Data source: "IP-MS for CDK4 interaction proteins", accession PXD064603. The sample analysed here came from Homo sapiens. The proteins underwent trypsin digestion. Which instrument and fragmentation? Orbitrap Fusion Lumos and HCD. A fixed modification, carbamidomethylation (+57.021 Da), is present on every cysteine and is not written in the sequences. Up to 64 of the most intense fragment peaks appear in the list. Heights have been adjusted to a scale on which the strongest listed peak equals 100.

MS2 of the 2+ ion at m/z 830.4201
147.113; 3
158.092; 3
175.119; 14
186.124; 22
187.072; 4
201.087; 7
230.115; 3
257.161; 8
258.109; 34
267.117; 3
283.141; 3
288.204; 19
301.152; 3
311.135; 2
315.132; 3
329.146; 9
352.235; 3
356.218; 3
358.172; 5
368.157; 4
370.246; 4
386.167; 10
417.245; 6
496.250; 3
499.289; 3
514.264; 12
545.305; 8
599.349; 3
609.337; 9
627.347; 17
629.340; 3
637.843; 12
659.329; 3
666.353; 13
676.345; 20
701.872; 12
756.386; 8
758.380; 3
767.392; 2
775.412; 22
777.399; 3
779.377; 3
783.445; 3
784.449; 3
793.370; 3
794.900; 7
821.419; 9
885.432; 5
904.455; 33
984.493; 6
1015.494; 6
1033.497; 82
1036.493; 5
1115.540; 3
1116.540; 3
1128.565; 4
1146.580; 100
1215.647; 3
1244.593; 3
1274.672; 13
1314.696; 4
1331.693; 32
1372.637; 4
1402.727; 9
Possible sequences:
* AGEAGKLEEVMQELR: 0.99
Modified residues: none; Calculated monoisotopic mass: 1658.8298 Da; Share of listed intensity explained: 92%; Bond coverage: 13 of 14; From protein: Coronin-1B (CORO1B, Q9BR76); Measured neutral mass: 1658.826 Da; Order taken from the database: G2-E3
Assignments:
mz,ion
1146.580,y9
1033.497,y8
258.109,b3
904.455,y7
1331.693,y11
186.124,int(GK)
775.412,y6
676.345,y5
288.204,y2
627.347,b7
175.119,y1
1274.672,y10
666.353,y11(2+)
514.264,b6
637.843,y10(2+)
701.872,y12(2+)
386.167,b5
821.419,precursor-18(2+)
329.146,b4
1402.727,y12
609.337,b7-18
257.161,int(AGK)
545.305,y4
756.386,b8
201.087,int(EA)
794.900,y14(2+)
1015.494,y8-18
417.245,y3
984.493,b10
885.432,b9
358.172,a5
370.246,int(AGKL)
187.072,int(GE)
368.157,b5-18
1372.637,b13
1128.565,y9-18
496.250,b6-18
599.349,a7
315.132,int(GEAG)
158.092,y1-17
1116.540,b11 isotope
758.380,y6-17
301.152,a4
1115.540,b11
230.115,a3
311.135,b4-18